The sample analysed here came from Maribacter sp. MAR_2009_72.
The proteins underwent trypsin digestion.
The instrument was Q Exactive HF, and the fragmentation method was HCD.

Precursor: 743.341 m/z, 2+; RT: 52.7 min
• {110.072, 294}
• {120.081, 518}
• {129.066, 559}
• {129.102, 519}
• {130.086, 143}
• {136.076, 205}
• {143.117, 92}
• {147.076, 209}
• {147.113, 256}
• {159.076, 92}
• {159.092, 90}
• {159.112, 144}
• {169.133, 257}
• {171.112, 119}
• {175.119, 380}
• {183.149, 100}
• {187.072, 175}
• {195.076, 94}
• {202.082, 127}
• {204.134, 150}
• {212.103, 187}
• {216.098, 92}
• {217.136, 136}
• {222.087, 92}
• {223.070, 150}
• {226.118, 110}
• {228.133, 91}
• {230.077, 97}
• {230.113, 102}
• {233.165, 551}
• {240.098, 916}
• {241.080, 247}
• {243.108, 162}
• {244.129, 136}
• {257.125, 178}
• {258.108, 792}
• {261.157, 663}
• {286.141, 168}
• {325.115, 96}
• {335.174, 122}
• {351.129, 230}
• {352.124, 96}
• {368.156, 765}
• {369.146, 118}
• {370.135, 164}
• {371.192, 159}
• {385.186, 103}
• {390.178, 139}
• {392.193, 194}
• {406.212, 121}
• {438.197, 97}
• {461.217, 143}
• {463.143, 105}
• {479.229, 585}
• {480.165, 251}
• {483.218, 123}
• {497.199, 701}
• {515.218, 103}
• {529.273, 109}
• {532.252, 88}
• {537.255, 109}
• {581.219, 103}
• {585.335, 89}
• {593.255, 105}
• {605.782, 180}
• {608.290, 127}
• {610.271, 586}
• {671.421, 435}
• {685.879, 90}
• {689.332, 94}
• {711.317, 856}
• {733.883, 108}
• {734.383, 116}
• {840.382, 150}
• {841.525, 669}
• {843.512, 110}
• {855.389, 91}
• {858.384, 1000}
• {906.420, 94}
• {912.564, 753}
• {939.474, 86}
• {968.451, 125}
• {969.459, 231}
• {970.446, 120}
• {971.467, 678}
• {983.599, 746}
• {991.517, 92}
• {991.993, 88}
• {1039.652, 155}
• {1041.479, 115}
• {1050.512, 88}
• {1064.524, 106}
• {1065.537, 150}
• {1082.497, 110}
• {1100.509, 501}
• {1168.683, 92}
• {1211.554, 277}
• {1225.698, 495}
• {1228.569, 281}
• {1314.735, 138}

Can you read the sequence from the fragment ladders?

Converting the precursor at m/z 743.341 (2+) to neutral mass gives 1484.667 Da.

The y ladder begins at 19.018 (water plus a proton) and is read from the C-terminus:
y1 147.113: +128.095 = K
y2 261.157: +114.044 = N
y3 392.193: +131.036 = M
y4 479.229: +87.036 = S
y5 610.271: +131.042 = M
y6 711.317: +101.046 = T
y7 858.384: +147.067 = F
y8 971.467: +113.083 = L/I
y9 1100.509: +129.042 = E
y10 1228.569: +128.060 = Q
Beyond the last y ion, up to the whole peptide (MH+): 257.11 = a gap that could be A + W, or E + Q

The steps fix [gap 257.11]QELFTMSMNK, where a mass stands for residues that they leave open. Leu and Ile weigh the same, so both are written L.

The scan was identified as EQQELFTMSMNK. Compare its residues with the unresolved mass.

EQ weighs 257.101, for the gap of 257.11.
The peptide's calculated mass is 1484.664 Da.

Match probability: 99%
Identified fragments: 858.384 (y7); 240.098 (b2-18); 711.317 (y6); 258.108 (b2); 368.156 (b3-18); 497.199 (b4-18); 971.467 (y8); 261.157 (y2); 610.271 (y5); 479.229 (y4); 129.102 (y1-18); 120.081 (imm F); 1100.509 (y9); 1228.569 (y10); 1211.554 (y10-17); 147.113 (y1); 241.080 (b2-17); 392.193 (y3); 605.782 (y10-18^2+); 257.125 (internal QQ); 371.192 (internal QEL); 840.382 (y7-18); 130.086 (y1-17); 461.217 (y4-18); 244.129 (y2-17); 1082.497 (y9-18); 230.113 (a2)